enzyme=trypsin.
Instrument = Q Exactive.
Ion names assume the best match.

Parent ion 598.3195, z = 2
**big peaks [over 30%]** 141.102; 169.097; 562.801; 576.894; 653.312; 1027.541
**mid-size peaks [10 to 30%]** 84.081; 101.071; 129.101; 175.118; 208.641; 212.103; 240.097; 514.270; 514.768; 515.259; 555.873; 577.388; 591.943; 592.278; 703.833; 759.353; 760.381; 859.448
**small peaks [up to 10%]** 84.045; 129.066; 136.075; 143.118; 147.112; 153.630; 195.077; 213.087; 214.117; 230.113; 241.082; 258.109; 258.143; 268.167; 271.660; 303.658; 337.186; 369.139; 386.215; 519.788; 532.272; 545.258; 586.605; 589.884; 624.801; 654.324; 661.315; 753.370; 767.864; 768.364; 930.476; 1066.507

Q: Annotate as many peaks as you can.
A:
y1 147.112
y4 532.272
y5 661.315
y6 760.381
y7 859.448
y8 930.476
y9 1027.541
y9^2 514.270
y10^2 562.801
b2 169.097
b4 337.186
y1-H2O 129.101
y2-NH3 258.143
a2 141.102
EQ-CO internal 230.113
EQ-H2O internal 240.097
EQ internal 258.109
PAV internal 268.167
E-H2O immonium 84.045
K-NH3 immonium 84.081
Q immonium 101.071

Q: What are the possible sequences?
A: APPAVVEQEQK - high

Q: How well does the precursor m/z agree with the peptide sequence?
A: Theoretical m/z = 598.3195, thus error = 0.0 ppm.